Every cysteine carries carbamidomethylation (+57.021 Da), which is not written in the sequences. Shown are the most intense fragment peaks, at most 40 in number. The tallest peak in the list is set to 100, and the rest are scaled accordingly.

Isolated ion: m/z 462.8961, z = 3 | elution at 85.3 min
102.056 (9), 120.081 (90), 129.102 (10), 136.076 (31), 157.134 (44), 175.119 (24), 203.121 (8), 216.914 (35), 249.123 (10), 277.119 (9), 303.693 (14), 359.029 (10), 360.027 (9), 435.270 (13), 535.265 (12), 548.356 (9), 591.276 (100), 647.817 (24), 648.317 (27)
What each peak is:
102.056 → imm E
120.081 → imm F
175.119 → y1+
249.123 → a2+
277.119 → b2+
535.265 → y4+
Interpretation: FEFVSLETMQR
Est. probability: 90%
Modified residues: none | Share of listed intensity explained: 32% | Bond coverage: 3 of 10 | Protein match: Peptidase T (pepT, Q8CWX9) | Location: 383-393 | Protein's organism: Streptococcus mutans | Neutral mass: 1385.666 Da | Order taken from the database: F1-E2, F3-E7, T8-Q10

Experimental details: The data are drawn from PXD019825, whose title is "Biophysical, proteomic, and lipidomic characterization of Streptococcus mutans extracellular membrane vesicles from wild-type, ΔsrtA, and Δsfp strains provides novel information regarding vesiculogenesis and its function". Biological source: Streptococcus mutans serotype C. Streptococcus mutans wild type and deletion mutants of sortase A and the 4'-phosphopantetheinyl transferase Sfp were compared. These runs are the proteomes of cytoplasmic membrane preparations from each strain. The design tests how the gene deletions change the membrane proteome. Sample details: material: cytoplasmic membrane; medium: Terleckyj defined medium; genotype: srtA deletion. enzyme=trypsin. The instrument in this experiment was Q Exactive HF.